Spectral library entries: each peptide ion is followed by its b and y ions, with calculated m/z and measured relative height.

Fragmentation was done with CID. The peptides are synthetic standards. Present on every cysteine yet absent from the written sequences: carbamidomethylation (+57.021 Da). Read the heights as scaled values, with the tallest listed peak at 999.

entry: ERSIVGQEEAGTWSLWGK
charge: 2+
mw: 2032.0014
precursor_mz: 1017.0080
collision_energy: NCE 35
ions:
  286.151: 19  # b2
  373.183: 155  # b3
  390.214: 648  # y3
  486.267: 129  # b4
  503.261: 219  # y9^2+
  503.298: 219  # y4
  550.273: 10  # b10^2+
  585.336: 310  # b5
  590.330: 424  # y5
  629.307: 64  # b12^2+
  642.357: 127  # b6
  696.333: 10  # y12^2+
  722.347: 21  # b13^2+
  765.863: 23  # b14^2+
  770.416: 423  # b7
  774.378: 32  # y14^2+
  776.409: 417  # y6
  822.405: 55  # b15^2+
  874.436: 13  # y16^2+
  877.457: 133  # y7
  899.458: 511  # b8
  915.444: 231  # b16^2+
  934.478: 473  # y8
  943.955: 440  # b17^2+
  952.487: 999  # y17^2+
  1005.515: 387  # y9
  1028.501: 489  # b9
  1099.538: 457  # b10
  1134.558: 327  # y10
  1156.559: 240  # b11
  1257.607: 448  # b12
  1263.600: 274  # y11
  1391.659: 10  # y12
  1443.686: 538  # b13
  1448.680: 627  # y13
  1530.718: 256  # b14
  1547.749: 170  # y14
  1643.802: 967  # b15
  1660.833: 53  # y15
  1747.865: 68  # y16
  1829.882: 489  # b16
  1886.903: 133  # b17

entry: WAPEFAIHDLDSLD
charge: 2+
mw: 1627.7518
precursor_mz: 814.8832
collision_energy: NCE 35
ions:
  247.129: 13  # y2
  258.124: 23  # b2
  334.161: 21  # y3
  355.176: 11  # b3
  449.188: 26  # y4
  464.225: 1  # y8^2+
  484.219: 30  # b4
  534.251: 6  # b9^2+
  562.272: 16  # y5
  573.277: 10  # y10^2+
  631.287: 42  # b5
  648.306: 65  # b11^2+
  677.299: 128  # y6
  686.325: 999  # y12^2+
  691.822: 253  # b12^2+
  702.325: 71  # b6
  721.844: 70  # y13^2+
  748.364: 442  # b13^2+
  927.442: 54  # y8
  952.468: 26  # b8
  998.479: 36  # y9
  1067.495: 21  # b9
  1145.547: 39  # y10
  1180.579: 71  # b10
  1274.590: 7  # y11
  1295.605: 96  # b11
  1371.643: 118  # y12
  1382.638: 44  # b12
  1442.680: 1  # y13

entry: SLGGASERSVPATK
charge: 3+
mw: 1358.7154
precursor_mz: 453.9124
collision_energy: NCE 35
ions:
  147.113: 1  # y1
  160.102: 1  # y3^2+
  201.123: 113  # b2
  208.629: 1  # y4^2+
  258.145: 6  # b3
  258.163: 6  # y5^2+
  315.166: 2  # b4
  319.198: 1  # y3
  379.693: 1  # b8^2+
  379.730: 1  # y7^2+
  386.203: 2  # b5
  416.250: 11  # y4
  444.251: 10  # y8^2+
  472.743: 6  # b10^2+
  473.235: 6  # b6
  487.767: 10  # y9^2+
  515.319: 3  # y5
  521.270: 2  # b11^2+
  523.285: 7  # y10^2+
  551.796: 26  # y11^2+
  580.307: 999  # y12^2+
  602.278: 1  # b7
  602.351: 1  # y6
  636.849: 5  # y13^2+
  758.379: 1  # b8
  758.452: 1  # y7
  845.411: 1  # b9
  944.480: 1  # b10

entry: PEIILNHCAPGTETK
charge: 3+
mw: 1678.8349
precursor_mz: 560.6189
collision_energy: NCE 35
ions:
  189.105: 4  # y3^2+
  227.103: 320  # b2
  248.160: 149  # y2
  316.666: 34  # y6^2+
  340.187: 153  # b3
  352.185: 6  # y7^2+
  377.203: 10  # y3
  409.232: 138  # b7^2+
  432.200: 44  # y8^2+
  453.271: 102  # b4
  478.251: 11  # y4
  489.247: 178  # b8^2+
  500.729: 163  # y9^2+
  524.766: 217  # b9^2+
  566.355: 22  # b5
  601.803: 8  # b11^2+
  614.293: 258  # y11^2+
  632.325: 514  # y6
  652.327: 37  # b12^2+
  670.835: 469  # y12^2+
  680.398: 43  # b6
  703.362: 264  # y7
  716.848: 126  # b13^2+
  727.377: 999  # y13^2+
  767.372: 18  # b14^2+
  791.898: 451  # y14^2+
  817.457: 41  # b7
  863.393: 186  # y8
  977.487: 5  # b8
  1000.452: 13  # y9
  1048.524: 134  # b9
  1114.495: 4  # y10
  1202.599: 4  # b11
  1227.579: 7  # y11
  1303.646: 2  # b12

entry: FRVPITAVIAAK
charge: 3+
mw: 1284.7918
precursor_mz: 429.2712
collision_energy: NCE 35
ions:
  145.097: 23  # y3^2+
  147.113: 26  # y1
  201.639: 19  # y4^2+
  202.126: 4  # b3^2+
  218.150: 66  # y2
  250.653: 279  # b4^2+
  251.173: 279  # y5^2+
  286.692: 232  # y6^2+
  289.187: 204  # y3
  304.177: 16  # b2
  307.195: 363  # b5^2+
  337.216: 999  # y7^2+
  357.719: 898  # b6^2+
  393.237: 782  # b7^2+
  402.271: 626  # y4
  403.245: 266  # b3
  442.771: 361  # b8^2+
  491.818: 20  # y10^2+
  499.313: 316  # b9^2+
  500.298: 48  # b4
  501.340: 599  # y5
  534.832: 205  # b10^2+
  569.869: 5  # y11^2+
  570.350: 52  # b11^2+
  572.377: 549  # y6
  613.382: 537  # b5
  673.424: 632  # y7
  714.430: 165  # b6
  785.467: 131  # b7
  786.508: 55  # y8
  884.535: 33  # b8